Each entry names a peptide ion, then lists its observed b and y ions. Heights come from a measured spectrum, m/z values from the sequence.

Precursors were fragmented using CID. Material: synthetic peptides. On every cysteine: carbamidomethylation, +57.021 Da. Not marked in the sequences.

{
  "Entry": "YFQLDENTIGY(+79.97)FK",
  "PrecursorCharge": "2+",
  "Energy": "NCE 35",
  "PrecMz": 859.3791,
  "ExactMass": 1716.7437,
  "ms2": [[294.181, 19, "y2"], [311.139, 8, "b2"], [439.198, 30, "b3"], [526.228, 1, "y8 2+"], [537.211, 34, "y3"], [552.282, 15, "b4"], [583.742, 2, "y9 2+"], [594.232, 100, "y4"], [667.309, 18, "b5"], [704.313, 50, "y11 2+"], [707.316, 23, "y5"], [777.847, 20, "y12 2+"], [796.351, 18, "b6"], [808.364, 21, "y6"], [910.394, 9, "b7"], [922.407, 32, "y7"], [1011.442, 10, "b8"], [1051.450, 20, "y8"], [1124.526, 25, "b9"], [1166.477, 77, "y9"], [1181.547, 13, "b10"], [1279.561, 59, "y10"], [1407.619, 16, "y11"], [1424.577, 23, "b11"], [1554.688, 4, "y12"], [1571.645, 6, "b12"]]
}

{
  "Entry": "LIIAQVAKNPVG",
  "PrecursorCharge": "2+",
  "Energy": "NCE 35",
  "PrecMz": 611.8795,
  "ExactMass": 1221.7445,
  "ms2": [[227.175, 2, "b2"], [272.160, 35, "y3"], [340.259, 2, "b3"], [386.203, 8, "y4"], [411.297, 3, "b4"], [442.253, 1, "y9 2+"], [476.303, 16, "b9 2+"], [498.795, 4, "y10 2+"], [514.298, 13, "y5"], [524.829, 69, "b10 2+"], [539.355, 5, "b5"], [555.338, 2, "y11 2+"], [574.364, 88, "b11 2+"], [585.336, 17, "y6"], [638.424, 13, "b6"], [684.404, 6, "y7"], [709.461, 11, "b7"], [812.462, 4, "y8"], [837.556, 20, "b8"], [883.500, 4, "y9"], [951.599, 100, "b9"], [996.584, 3, "y10"]]
}

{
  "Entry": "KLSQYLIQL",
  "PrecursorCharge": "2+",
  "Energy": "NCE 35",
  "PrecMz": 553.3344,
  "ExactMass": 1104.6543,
  "ms2": [[242.186, 39, "b2"], [260.160, 34, "y2"], [329.218, 2, "b3"], [367.216, 8, "b6 2+"], [373.245, 15, "y3"], [423.758, 40, "b7 2+"], [457.277, 10, "b4"], [486.329, 6, "y4"], [487.787, 77, "b8 2+"], [620.340, 12, "b5"], [649.392, 8, "y5"], [733.424, 47, "b6"], [777.451, 2, "y6"], [846.508, 100, "b7"], [864.483, 4, "y7"], [974.567, 21, "b8"]]
}

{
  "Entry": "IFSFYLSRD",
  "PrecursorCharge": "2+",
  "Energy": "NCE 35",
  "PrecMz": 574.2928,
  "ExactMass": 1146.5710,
  "ms2": [[245.635, 1, "y4 2+"], [261.160, 27, "b2"], [290.146, 7, "y2"], [348.192, 9, "b3"], [377.178, 26, "y3"], [444.217, 2, "y7 2+"], [490.262, 35, "y4"], [495.260, 5, "b4"], [507.774, 42, "b8 2+"], [517.751, 4, "y8 2+"], [653.325, 32, "y5"], [658.324, 9, "b5"], [771.408, 13, "b6"], [800.394, 19, "y6"], [858.440, 3, "b7"], [887.426, 100, "y7"], [1014.541, 3, "b8"], [1034.494, 5, "y8"]]
}

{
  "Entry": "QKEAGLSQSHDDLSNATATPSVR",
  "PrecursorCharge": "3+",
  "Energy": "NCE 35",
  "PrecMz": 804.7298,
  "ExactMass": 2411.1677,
  "ms2": [[386.203, 4, "b3"], [458.272, 43, "y4"], [458.746, 8, "y9 2+"], [559.320, 43, "y5"], [591.281, 4, "b11 2+"], [627.346, 2, "b6"], [630.357, 55, "y6"], [648.794, 4, "b12 2+"], [705.336, 14, "b13 2+"], [714.378, 4, "b7"], [731.405, 100, "y7"], [742.360, 10, "y14 2+"], [748.852, 10, "b14 2+"], [785.876, 14, "y15 2+"], [841.392, 31, "b16 2+"], [842.437, 8, "b8"], [849.906, 6, "y16 2+"], [891.916, 14, "b17 2+"], [893.422, 37, "y17 2+"], [916.485, 29, "y9"], [927.435, 18, "b18 2+"], [949.964, 6, "y18 2+"], [978.474, 29, "y19 2+"], [1003.517, 37, "y10"], [1013.993, 25, "y20 2+"], [1070.001, 12, "b21 2+"], [1078.514, 41, "y21 2+"], [1116.601, 22, "y11"], [1119.535, 4, "b22 2+"], [1231.628, 10, "y12"], [1346.655, 4, "y13"]]
}

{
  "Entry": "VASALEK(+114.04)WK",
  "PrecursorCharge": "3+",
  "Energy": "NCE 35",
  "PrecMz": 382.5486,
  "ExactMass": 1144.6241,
  "ms2": [[147.113, 3, "y1"], [171.113, 14, "b2"], [258.145, 1, "b3"], [288.169, 6, "y3 2+"], [329.182, 3, "b4"], [333.192, 17, "y2"], [352.690, 2, "y4 2+"], [407.227, 1, "b7 2+"], [409.232, 7, "y5 2+"], [442.266, 6, "b5"], [444.751, 3, "y6 2+"], [488.267, 100, "y7 2+"], [523.785, 20, "y8 2+"], [571.309, 2, "b6"], [575.330, 13, "y3"], [704.373, 6, "y4"], [817.457, 3, "y5"]]
}

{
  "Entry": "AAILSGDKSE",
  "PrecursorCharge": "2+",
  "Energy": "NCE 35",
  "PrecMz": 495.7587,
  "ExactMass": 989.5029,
  "ms2": [[148.060, 3, "y1"], [235.092, 8, "y2"], [256.166, 37, "b3"], [363.187, 5, "y3"], [368.180, 5, "y7 2+"], [369.250, 33, "b4"], [378.716, 1, "b8 2+"], [422.232, 3, "b9 2+"], [424.722, 29, "y8 2+"], [456.282, 40, "b5"], [460.240, 8, "y9 2+"], [478.214, 44, "y4"], [513.303, 3, "b6"], [535.236, 64, "y5"], [622.268, 100, "y6"], [628.330, 5, "b7"], [735.352, 50, "y7"], [756.425, 18, "b8"], [843.457, 24, "b9"], [848.436, 10, "y8"]]
}

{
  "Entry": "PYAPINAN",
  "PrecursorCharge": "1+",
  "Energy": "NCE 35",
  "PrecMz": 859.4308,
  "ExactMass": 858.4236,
  "ms2": [[318.141, 3, "y3"], [332.160, 6, "b3"], [429.213, 5, "b4"], [528.278, 100, "y5"], [542.297, 14, "b5"], [599.315, 30, "y6"], [656.340, 15, "b6"], [727.377, 49, "b7"], [762.378, 2, "y7"]]
}

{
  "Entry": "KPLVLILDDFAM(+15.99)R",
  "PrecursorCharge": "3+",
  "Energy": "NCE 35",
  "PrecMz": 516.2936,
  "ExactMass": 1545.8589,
  "ms2": [[175.119, 5, "y1"], [197.099, 3, "y3 2+"], [226.155, 2, "b2"], [270.634, 12, "y4 2+"], [276.199, 2, "b5 2+"], [322.154, 19, "y2"], [328.147, 16, "y5 2+"], [332.741, 14, "b6 2+"], [339.239, 4, "b3"], [385.661, 50, "y6 2+"], [389.283, 53, "b7 2+"], [393.191, 71, "y3"], [438.307, 26, "b4"], [442.203, 76, "y7 2+"], [446.797, 62, "b8 2+"], [498.745, 59, "y8 2+"], [504.310, 67, "b9 2+"], [540.260, 33, "y4"], [551.392, 33, "b5"], [555.287, 19, "y9 2+"], [577.845, 59, "b10 2+"], [604.821, 7, "y10 2+"], [613.363, 16, "b11 2+"], [655.287, 41, "y5"], [661.363, 5, "y11 2+"], [664.476, 100, "b6"], [686.881, 18, "b12 2+"], [709.889, 8, "y12 2+"], [770.314, 80, "y6"], [777.560, 22, "b7"], [883.398, 17, "y7"], [892.587, 8, "b8"], [1007.614, 5, "b9"]]
}

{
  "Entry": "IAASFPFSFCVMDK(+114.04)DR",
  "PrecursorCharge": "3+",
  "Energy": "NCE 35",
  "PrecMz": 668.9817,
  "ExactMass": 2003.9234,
  "ms2": [[256.166, 2, "b3"], [343.198, 1, "b4"], [389.679, 3, "y5 2+"], [490.266, 5, "b5"], [519.229, 3, "y7 2+"], [532.284, 3, "y3"], [587.319, 2, "b6"], [592.763, 1, "y8 2+"], [636.279, 2, "y9 2+"], [647.311, 7, "y4"], [709.813, 1, "y10 2+"], [758.340, 36, "y11 2+"], [778.351, 4, "y5"], [831.874, 18, "y12 2+"], [858.400, 2, "b14 2+"], [875.390, 28, "y13 2+"], [877.420, 3, "y6"], [910.908, 100, "y14 2+"], [915.913, 2, "b15 2+"], [946.427, 22, "y15 2+"], [1037.450, 2, "y7"]]
}

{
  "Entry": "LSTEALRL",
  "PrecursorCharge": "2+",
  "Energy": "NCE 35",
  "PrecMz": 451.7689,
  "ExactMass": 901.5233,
  "ms2": [[201.123, 33, "b2"], [288.203, 29, "y2"], [351.711, 57, "y6 2+"], [386.222, 57, "b7 2+"], [395.227, 10, "y7 2+"], [401.287, 38, "y3"], [431.214, 24, "b4"], [472.324, 62, "y4"], [502.251, 10, "b5"], [601.367, 38, "y5"], [615.335, 10, "b6"], [702.414, 100, "y6"], [771.436, 24, "b7"], [789.446, 19, "y7"]]
}

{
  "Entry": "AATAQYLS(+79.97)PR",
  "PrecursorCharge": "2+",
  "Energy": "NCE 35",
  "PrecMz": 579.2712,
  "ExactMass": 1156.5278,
  "ms2": [[175.119, 2, "y1"], [244.129, 8, "b3"], [272.172, 43, "y2"], [315.166, 8, "b4"], [422.192, 6, "y6 2+"], [439.170, 100, "y3"], [443.225, 18, "b5"], [457.710, 4, "y7 2+"], [508.234, 58, "y8 2+"], [543.753, 7, "y9 2+"], [552.254, 52, "y4"], [606.288, 23, "b6"], [715.317, 50, "y5"], [719.372, 48, "b7"], [843.376, 22, "y6"], [886.371, 2, "b8"], [914.413, 16, "y7"], [983.423, 1, "b9"], [1015.461, 5, "y8"]]
}

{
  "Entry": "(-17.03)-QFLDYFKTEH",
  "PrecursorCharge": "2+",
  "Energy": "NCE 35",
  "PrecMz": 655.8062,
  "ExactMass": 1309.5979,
  "ms2": [[259.108, 2, "b2"], [285.119, 26, "y2"], [331.169, 3, "y5 2+"], [372.192, 29, "b3"], [386.167, 33, "y3"], [412.701, 53, "y6 2+"], [463.226, 5, "b7 2+"], [470.214, 35, "y7 2+"], [487.219, 100, "b4"], [513.750, 6, "b8 2+"], [514.262, 72, "y4"], [526.756, 39, "y8 2+"], [578.271, 12, "b9 2+"], [600.290, 8, "y9 2+"], [661.330, 31, "y5"], [797.350, 20, "b6"], [824.394, 85, "y6"], [925.445, 9, "b7"], [939.421, 47, "y7"], [1026.493, 19, "b8"], [1052.505, 4, "y8"], [1155.536, 57, "b9"]]
}

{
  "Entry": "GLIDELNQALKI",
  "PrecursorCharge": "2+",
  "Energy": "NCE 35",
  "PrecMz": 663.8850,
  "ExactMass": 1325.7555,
  "ms2": [[260.197, 32, "y2"], [284.197, 3, "b3"], [373.281, 7, "y3"], [399.224, 3, "b4"], [444.318, 8, "y4"], [528.266, 8, "b5"], [572.377, 5, "y5"], [578.832, 11, "y10 2+"], [598.338, 42, "b11 2+"], [641.350, 29, "b6"], [686.420, 16, "y6"], [755.393, 5, "b7"], [799.504, 8, "y7"], [883.452, 9, "b8"], [928.546, 5, "y8"], [954.489, 11, "b9"], [1043.573, 11, "y9"], [1067.573, 100, "b10"], [1156.657, 2, "y10"], [1195.668, 7, "b11"]]
}